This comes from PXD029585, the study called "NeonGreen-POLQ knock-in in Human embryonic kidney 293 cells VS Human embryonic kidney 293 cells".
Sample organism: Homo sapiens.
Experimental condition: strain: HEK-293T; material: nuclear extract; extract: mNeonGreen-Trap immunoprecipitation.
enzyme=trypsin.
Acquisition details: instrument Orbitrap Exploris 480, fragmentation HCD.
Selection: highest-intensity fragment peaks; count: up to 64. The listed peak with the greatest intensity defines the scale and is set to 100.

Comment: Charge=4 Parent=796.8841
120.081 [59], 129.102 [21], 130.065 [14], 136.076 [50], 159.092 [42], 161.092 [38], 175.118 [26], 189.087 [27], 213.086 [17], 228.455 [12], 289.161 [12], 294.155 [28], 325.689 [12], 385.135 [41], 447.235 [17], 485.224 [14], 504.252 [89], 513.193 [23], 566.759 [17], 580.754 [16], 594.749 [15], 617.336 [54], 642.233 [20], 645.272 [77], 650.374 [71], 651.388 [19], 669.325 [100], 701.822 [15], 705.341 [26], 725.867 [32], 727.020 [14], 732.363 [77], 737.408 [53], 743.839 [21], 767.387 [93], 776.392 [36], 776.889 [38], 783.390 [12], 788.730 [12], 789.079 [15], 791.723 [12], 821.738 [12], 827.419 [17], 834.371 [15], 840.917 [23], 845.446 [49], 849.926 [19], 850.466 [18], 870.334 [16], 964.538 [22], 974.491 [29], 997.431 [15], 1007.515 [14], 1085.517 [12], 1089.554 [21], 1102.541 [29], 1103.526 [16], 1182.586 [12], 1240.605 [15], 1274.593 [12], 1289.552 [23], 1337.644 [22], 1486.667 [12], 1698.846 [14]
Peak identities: 175.118 y1; 289.161 y3; 447.235 y5; 504.252 y6; 617.336 y7; 732.363 y8; 845.446 y9; 974.491 y10; 1102.541 y11; 1274.593 y13; 1486.667 y15; 743.839 y15++; 294.155 b3; 1337.644 b13; 669.325 b13++; 725.867 b14++; 776.392 b15++; 1698.846 b16; 849.926 b16++; 1085.517 y11-NH3; 767.387 b15-H2O++; 840.917 b16-H2O++; 129.102 a2; 213.086 internal-PD; 385.135 internal-PDGD; 513.193 internal-PDGDQ; 642.233 internal-PDGDQE; 120.081 imm(F); 776.889 b15++ M+1
ID: VGHVTERLDGGTDITFPDGDQELDLGSAGGR
Assignment confidence: confident, 99%
Competing matches: nothing close
Modified residues: none
Calculated mass: 3183.5069 Da
Mass error: +0.1 ppm
Explained intensity: 56%
Bond coverage: 15 of 30
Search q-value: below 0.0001
Neutral mass: 3183.507 Da
Residues whose order the peaks leave open: V1-H3, V4-D13, P17-D18, G19-D20, S27-A28